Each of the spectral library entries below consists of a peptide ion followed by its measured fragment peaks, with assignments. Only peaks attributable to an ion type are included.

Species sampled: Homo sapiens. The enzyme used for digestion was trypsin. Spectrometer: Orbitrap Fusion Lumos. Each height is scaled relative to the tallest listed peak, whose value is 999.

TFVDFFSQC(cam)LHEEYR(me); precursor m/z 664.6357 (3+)
187.107 20 int(VD-CO)
189.134 18 y1
207.114 18 int(FS-CO)
215.103 42 int(VD)
219.149 200 int(FV-CO)
221.128 999 a2
231.113 24 b2-H2O
235.108 139 int(FS)
247.144 93 int(FV)
249.123 309 b2
263.103 62 int(DF)
267.150 38 int(FF-CO)
295.144 28 int(FF)
330.182 34 b3-H2O
348.193 25 b3
352.199 162 y2
362.172 86 int(FVD)
376.130 21 int(SQC(cam))
410.173 34 int(DFF)
463.226 43 b4
481.243 108 y3
509.240 18 int(FVDF)
510.734 23 y7^2
566.250 45 y8-NH3^2
574.767 21 y8^2
610.285 131 b5
618.279 112 y9^2
682.810 22 b11-H2O^2
683.303 24 b11-NH3^2
691.813 83 b11^2
692.316 85 b11^2 iso1
747.346 237 y5
765.346 93 y11^2
822.860 114 y12^2
860.428 126 y6
863.891 22 y13-NH3^2
872.397 86 y13^2
1020.460 211 y7
1131.482 23 y8-NH3
1148.520 98 y8
1218.535 41 y9-NH3
1235.553 227 y9
1382.619 46 b11
1383.626 55 b11 iso1
Estimated confidence: very likely, 90%

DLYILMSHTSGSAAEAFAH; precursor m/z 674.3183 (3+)
156.076 539 y1
201.123 999 a2
225.097 120 int(SH)
227.113 191 y2
229.118 416 b2
249.160 261 int(LY-CO)
277.154 155 int(LY)
374.183 119 y3
392.183 381 b3
445.223 80 y4
574.255 120 y5
593.269 183 y12^2
627.771 104 y13-H2O^2
645.301 125 y6
693.301 130 y14-H2O^2
702.308 116 y14^2
731.379 138 b6-H2O
749.840 124 y15-H2O^2
758.843 211 y15^2
806.384 94 y16-H2O^2
815.388 112 y16^2
815.889 173 y16^2 iso1
860.388 128 y9
896.927 107 y17^2
947.417 141 y10
973.499 154 b8
1048.467 179 y11
Estimated confidence: near certain, 99%

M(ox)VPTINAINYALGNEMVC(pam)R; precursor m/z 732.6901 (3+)
175.119 155 y1
219.116 500 a2
228.132 154 int(IN)
349.164 214 y2
497.274 265 int(PTINA)
579.269 278 y4
743.376 357 b7
822.365 293 y6
856.450 284 b8
879.381 999 y7
992.460 693 y8
1063.512 316 y9
1226.585 243 y10
Estimated confidence: very likely, 90%

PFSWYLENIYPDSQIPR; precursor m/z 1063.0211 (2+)
217.134 367 a2
272.172 266 y2
332.159 398 b3
600.345 618 y5
812.424 999 y7
975.486 904 y8
1088.566 386 y9
1202.615 540 y10
1331.647 662 y11
1444.728 379 y12
Estimated confidence: near certain, 99%